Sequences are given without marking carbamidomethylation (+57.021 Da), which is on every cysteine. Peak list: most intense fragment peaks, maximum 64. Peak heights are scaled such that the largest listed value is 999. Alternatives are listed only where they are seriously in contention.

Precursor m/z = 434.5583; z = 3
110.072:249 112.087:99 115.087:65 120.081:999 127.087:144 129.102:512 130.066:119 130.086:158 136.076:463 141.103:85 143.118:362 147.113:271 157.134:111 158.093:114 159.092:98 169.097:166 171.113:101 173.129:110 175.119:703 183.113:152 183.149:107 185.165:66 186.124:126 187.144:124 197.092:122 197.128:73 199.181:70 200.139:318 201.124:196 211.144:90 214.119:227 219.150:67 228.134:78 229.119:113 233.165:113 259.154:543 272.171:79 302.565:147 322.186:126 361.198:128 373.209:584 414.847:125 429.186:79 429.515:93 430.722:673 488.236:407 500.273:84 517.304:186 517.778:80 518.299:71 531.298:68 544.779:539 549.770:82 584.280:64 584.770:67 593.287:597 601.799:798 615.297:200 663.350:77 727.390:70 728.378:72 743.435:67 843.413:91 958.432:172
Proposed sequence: VNIDDLDRWR
Confidence: secure
Modifications: none | Mass error: +0.5 ppm | Explained intensity: 54% | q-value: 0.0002 | From protein: C2H2-type domain-containing protein (GEV33_014143, A0A8J6H666) | Location: 450-459 | Protein's organism: Tenebrio molitor | Observed mass: 1300.653 Da
Fragment assignments: 601.799 -> y9²⁺ | 175.119 -> y1 | 430.722 -> y6²⁺ | 593.287 -> y9-NH3²⁺ | 373.209 -> y5²⁺ | 259.154 -> y3²⁺ | 544.779 -> y8²⁺ | 488.236 -> y7²⁺ | 200.139 -> NI-CO internal | 214.119 -> b2 | 615.297 -> y4-NH3 | 201.124 -> ID-CO internal | 517.304 -> y3 | 958.432 -> y7-NH3 | 361.198 -> y2 | 186.124 -> a2 | 197.092 -> b2-NH3 | 158.093 -> y1-NH3 | 229.119 -> ID internal | 112.087 -> Imm-R-NH3 | 159.092 -> Imm-W | 843.413 -> y6-NH3 | 500.273 -> y3-NH3 | 228.134 -> NI internal | 728.378 -> y5-NH3

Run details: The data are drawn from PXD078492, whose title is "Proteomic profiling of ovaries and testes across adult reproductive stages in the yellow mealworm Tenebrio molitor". The specimen is from Tenebrio molitor. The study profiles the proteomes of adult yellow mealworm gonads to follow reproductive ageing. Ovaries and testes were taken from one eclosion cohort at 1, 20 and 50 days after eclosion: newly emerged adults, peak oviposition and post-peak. Experimental condition: material: ovary; time: 1 days post-eclosion. enzyme=trypsin. Mass spectrometer Q Exactive HF, fragmentation HCD.